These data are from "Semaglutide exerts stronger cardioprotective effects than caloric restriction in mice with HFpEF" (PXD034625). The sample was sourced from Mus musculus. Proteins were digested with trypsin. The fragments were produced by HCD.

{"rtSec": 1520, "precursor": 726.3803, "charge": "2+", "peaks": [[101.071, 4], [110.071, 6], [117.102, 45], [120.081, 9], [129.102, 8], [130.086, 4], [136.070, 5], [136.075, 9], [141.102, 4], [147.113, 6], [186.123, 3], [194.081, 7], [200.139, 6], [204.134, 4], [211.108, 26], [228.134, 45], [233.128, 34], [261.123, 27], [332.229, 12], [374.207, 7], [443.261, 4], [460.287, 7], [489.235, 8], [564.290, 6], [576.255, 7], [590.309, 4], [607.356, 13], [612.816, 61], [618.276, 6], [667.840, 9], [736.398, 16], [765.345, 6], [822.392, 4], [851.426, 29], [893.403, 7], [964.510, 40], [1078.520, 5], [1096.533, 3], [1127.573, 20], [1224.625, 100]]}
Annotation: {"y_1": 147.113, "y_2": 332.229, "y_3": 460.287, "y_4": 607.356, "y_5": 736.398, "y_6": 851.426, "y_7": 964.510, "y_8": 1127.573, "y_8^2+": 564.290, "y_9": 1224.625, "y_9^2+": 612.816, "b_2": 228.134, "y_1-18": 129.102, "y_1-17": 130.086, "y_3-17": 443.261, "y_10-18^2+": 667.840, "b_2-17": 211.108, "a_2": 200.139, "int. PY-28": 233.128, "int. PY": 261.123, "int. PYL": 374.207, "int. PYLD": 489.235, "int. PYLDE": 618.276, "int. PYLDEF": 765.345, "imm Q": 101.071, "imm F": 120.081, "imm Y": 136.075}
Leading candidate: VQPYLDEFQK(+57.02)K
Est. probability: 75%
Neutral mass: 1450.746 Da